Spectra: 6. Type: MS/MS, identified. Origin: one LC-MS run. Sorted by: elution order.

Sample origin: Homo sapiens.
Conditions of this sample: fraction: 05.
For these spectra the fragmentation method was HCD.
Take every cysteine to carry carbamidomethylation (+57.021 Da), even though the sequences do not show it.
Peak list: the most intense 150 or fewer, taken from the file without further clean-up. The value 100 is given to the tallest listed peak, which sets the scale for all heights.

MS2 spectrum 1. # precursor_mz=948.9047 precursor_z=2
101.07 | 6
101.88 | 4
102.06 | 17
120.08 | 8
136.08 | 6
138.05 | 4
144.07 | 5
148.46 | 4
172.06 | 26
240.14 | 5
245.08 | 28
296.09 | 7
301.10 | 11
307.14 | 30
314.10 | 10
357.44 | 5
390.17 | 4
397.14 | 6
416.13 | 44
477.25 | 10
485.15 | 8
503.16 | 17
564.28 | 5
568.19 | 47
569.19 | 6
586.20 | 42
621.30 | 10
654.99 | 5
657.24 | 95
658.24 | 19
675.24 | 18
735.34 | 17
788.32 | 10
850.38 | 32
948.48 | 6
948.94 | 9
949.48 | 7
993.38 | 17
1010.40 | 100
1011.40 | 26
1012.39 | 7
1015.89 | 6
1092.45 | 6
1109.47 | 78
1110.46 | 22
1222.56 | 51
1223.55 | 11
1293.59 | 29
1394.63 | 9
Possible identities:
#1 (ac)-EEDSTALVCDNGSGLCK | 0.99
Identified fragments: 102.06 = immonium E, 144.07 = a1, 172.06 = b1, 245.08 = int. ED, 301.10 = b2, 307.14 = y2, 416.13 = b3, 477.25 = y4, 485.15 = b4-H2O, 503.16 = b4, 564.28 = y5, 586.20 = b5-H2O, 621.30 = y6, 657.24 = b6-H2O, 658.24 = b6-H2O 13C, 675.24 = b6, 735.34 = y7, 788.32 = b7, 850.38 = y8, 993.38 = y9-NH3, 1010.40 = y9, 1011.40 = y9 13C, 1092.45 = y10-NH3, 1109.47 = y10, 1222.56 = y11, 1293.59 = y12, 1394.63 = y13

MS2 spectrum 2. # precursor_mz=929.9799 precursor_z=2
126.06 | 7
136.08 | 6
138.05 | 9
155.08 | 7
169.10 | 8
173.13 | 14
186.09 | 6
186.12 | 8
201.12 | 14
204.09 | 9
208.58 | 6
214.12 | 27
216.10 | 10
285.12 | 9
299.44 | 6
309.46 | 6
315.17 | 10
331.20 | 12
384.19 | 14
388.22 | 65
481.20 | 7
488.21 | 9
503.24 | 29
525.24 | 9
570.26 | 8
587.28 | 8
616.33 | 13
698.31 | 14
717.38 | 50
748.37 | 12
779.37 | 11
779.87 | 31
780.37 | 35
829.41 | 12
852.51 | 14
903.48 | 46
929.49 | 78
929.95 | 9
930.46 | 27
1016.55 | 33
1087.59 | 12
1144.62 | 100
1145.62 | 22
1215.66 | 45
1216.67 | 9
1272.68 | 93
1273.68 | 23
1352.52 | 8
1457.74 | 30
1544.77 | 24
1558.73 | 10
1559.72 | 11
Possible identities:
#1 VNTSNAGAGALSVTIDGPSK | 0.99
Identified fragments: 155.08 = int. GP, 173.13 = int. LS-CO, 186.09 = int. NA, 186.12 = a2, 201.12 = int. LS, 214.12 = b2, 216.10 = int. NT, 315.17 = b3, 331.20 = y3, 384.19 = b4-H2O, 388.22 = y4, 503.24 = y5, 570.26 = b6-NH3, 587.28 = b6, 616.33 = y6, 698.31 = b8-NH3, 717.38 = y7, 903.48 = y9, 1016.55 = y10, 1087.59 = y11, 1144.62 = y12, 1145.62 = y12 13C, 1215.66 = y13, 1216.67 = y13 13C, 1272.68 = y14, 1273.68 = y14 13C, 1457.74 = y16

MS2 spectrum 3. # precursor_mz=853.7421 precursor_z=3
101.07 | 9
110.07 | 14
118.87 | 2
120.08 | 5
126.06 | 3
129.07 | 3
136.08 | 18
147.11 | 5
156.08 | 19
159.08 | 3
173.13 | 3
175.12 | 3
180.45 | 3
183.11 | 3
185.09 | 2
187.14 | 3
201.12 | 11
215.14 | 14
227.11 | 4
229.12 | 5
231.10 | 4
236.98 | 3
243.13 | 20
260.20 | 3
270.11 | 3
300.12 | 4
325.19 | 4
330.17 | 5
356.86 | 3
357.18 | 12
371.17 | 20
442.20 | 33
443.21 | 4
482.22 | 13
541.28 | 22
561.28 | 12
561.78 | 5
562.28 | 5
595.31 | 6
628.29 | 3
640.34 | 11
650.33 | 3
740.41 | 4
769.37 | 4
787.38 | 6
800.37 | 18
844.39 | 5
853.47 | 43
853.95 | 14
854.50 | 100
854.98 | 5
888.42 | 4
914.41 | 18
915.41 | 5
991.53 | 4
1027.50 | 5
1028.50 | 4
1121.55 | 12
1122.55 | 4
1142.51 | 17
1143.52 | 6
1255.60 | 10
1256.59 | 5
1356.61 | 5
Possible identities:
#1 IESSSPSVTEGQTLDLNCVVAGSAH selected as M+1 | 0.90
Identified fragments: 101.07 = immonium Q, 110.07 = immonium H, 129.07 = int. AG, 156.08 = y1, 159.08 = int. SA, 173.13 = int. VT-CO, 183.11 = int. VT-H2O, 185.09 = int. SP, 201.12 = int. VT, 215.14 = a2, 227.11 = y2, 229.12 = int. LD, 231.10 = int. TE, 243.13 = b2, 330.17 = b3, 371.17 = y4, 442.20 = y5, 443.21 = y5 13C, 541.28 = y6, 640.34 = y7, 769.37 = b8-H2O, 787.38 = b8, 800.37 = y8, 888.42 = b9, 914.41 = y9, 915.41 = y9 13C, 1027.50 = y10, 1028.50 = y10 13C, 1142.51 = y11, 1143.52 = y11 13C, 1255.60 = y12, 1256.59 = y12 13C

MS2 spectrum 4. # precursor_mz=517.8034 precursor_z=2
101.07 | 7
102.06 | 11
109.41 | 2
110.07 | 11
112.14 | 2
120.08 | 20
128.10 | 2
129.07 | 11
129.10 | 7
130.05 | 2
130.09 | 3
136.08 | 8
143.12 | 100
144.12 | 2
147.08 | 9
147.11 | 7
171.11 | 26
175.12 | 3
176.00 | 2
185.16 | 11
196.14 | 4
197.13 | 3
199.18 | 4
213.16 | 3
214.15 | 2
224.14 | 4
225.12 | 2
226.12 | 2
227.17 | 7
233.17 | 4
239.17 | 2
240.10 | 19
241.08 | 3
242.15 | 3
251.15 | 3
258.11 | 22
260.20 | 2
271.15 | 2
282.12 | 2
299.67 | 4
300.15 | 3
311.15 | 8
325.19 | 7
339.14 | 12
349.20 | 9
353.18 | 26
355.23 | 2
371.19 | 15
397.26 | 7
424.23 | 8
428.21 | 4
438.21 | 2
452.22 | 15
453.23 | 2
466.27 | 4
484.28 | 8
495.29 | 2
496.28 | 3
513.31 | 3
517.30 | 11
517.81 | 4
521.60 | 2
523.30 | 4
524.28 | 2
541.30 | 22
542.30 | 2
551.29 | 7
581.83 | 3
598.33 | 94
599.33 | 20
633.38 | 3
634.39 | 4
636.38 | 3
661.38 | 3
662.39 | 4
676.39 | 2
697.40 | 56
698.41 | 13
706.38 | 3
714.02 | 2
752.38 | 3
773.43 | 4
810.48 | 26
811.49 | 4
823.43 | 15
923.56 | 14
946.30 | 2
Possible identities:
#1 (pyro)-QLLVGGSHLK | 0.99
Identified fragments: 101.07 = immonium Q, 110.07 = immonium H, 129.10 = y1-H2O, 130.09 = y1-NH3, 147.11 = y1, 197.13 = a2, 225.12 = b2, 260.20 = y2, 271.15 = y5++, 282.12 = int. GSH, 299.67 = y6++, 339.14 = int. GGSH, 349.20 = y7++, 397.26 = y3, 523.30 = y5-H2O, 524.28 = y5-NH3, 541.30 = y5, 598.33 = y6, 599.33 = y6 13C, 697.40 = y7, 698.41 = y7 13C, 810.48 = y8, 811.49 = y8 13C, 923.56 = y9

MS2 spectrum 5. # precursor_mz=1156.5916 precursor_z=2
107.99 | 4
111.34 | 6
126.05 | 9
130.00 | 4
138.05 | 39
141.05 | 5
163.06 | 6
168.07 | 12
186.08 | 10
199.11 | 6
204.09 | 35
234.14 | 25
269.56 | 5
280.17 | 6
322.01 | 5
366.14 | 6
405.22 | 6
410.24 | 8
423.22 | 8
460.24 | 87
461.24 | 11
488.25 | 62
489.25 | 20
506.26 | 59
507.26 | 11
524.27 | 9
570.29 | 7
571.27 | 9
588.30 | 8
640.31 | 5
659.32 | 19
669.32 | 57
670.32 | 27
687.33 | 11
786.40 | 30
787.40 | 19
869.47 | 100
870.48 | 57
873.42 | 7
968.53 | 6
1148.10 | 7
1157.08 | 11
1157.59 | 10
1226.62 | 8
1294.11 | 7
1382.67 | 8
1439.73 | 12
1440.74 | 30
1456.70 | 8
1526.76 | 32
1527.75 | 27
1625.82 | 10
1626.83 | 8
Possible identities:
#1 (pyro)-QPLTTYVSGGVEEVPLAQPESK | 0.99
Identified fragments: 234.14 = y2, 405.22 = b4-H2O, 423.22 = b4, 460.24 = y4, 461.24 = y4 13C, 506.26 = b5-H2O, 507.26 = b5-H2O 13C, 524.27 = b5, 570.29 = y5-H2O, 571.27 = y5-NH3, 588.30 = y5, 659.32 = y6, 669.32 = b6-H2O, 670.32 = b6-H2O 13C, 687.33 = b6, 786.40 = b7, 787.40 = b7 13C, 869.47 = y8, 870.48 = y8 13C, 873.42 = b8, 968.53 = y9, 1226.62 = y11, 1439.73 = y14, 1526.76 = y15, 1625.82 = y16, 1626.83 = y16 13C

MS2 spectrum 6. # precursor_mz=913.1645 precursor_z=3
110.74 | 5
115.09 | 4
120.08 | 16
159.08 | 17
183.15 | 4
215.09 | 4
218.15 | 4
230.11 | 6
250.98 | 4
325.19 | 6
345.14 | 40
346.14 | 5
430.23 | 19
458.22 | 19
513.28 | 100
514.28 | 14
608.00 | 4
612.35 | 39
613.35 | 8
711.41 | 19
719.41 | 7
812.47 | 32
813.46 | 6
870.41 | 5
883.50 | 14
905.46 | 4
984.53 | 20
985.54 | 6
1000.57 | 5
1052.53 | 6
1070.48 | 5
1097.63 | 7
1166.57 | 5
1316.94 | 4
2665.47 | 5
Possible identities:
#1 SAADIPINISETDLSLLTATVVPPSGR | 0.90
Identified fragments: 159.08 = b2, 230.11 = b3, 325.19 = int. PIN, 345.14 = b4, 346.14 = b4 13C, 430.23 = a5, 458.22 = b5, 513.28 = y5, 514.28 = y5 13C, 612.35 = y6, 711.41 = y7, 812.47 = y8, 883.50 = y9, 984.53 = y10, 985.54 = y10 13C, 1097.63 = y11